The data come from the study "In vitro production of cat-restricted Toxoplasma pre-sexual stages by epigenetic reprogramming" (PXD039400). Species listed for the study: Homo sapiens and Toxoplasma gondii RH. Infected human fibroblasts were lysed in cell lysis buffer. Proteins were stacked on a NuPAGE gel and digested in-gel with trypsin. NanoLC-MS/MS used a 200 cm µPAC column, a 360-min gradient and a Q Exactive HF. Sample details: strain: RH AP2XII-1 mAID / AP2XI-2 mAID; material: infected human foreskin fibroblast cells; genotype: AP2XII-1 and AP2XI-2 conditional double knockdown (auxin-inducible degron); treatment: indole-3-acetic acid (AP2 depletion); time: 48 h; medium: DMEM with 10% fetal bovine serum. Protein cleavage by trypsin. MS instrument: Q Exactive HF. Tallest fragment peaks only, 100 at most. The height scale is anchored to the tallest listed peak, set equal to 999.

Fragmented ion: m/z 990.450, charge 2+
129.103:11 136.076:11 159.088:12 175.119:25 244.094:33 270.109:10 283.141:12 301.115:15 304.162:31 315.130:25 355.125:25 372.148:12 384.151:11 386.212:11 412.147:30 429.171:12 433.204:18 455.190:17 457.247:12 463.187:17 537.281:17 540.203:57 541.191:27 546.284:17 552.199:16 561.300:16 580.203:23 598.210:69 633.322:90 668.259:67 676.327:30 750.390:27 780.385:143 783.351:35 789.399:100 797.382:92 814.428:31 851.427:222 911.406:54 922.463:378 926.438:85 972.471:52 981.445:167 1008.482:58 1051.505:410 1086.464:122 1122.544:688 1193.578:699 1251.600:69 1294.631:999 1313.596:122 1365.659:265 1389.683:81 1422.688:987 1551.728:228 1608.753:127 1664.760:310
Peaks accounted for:
- y1, 175.119
- b2, 244.094
- internal-DAGG, 301.115
- y2, 304.162
- b3, 315.130
- b4-NH3, 355.125
- b4, 372.148
- b5-NH3, 412.147
- b5, 429.171
- y3, 433.204
- b6-H2O, 540.203
- b6-NH3, 541.191
- y4, 546.284
- b7-NH3, 598.210
- y5, 633.322
- b8-H2O, 668.259
- y6, 780.385
- y7, 851.427
- y8, 922.463
- parent-H2O²⁺, 981.445
- y9, 1051.505
- y10, 1122.544
- y11, 1193.578
- y12, 1294.631
- y13, 1365.659
- y14, 1422.688
- y15, 1551.728
- y16, 1608.753
Call: QDAGGEGATAAEAAFSLEER
Chance of being right: 99%
Calculated monoisotopic mass: 1978.8868 Da
Explained intensity: 80%
Protein: HEAT repeat-containing protein (BN1205_106360, B6KR25)
Protein positions: 848-867
Protein's organism: Toxoplasma gondii
Measured neutral mass: 1978.885 Da
Residues the ladder does not order: Q1-D2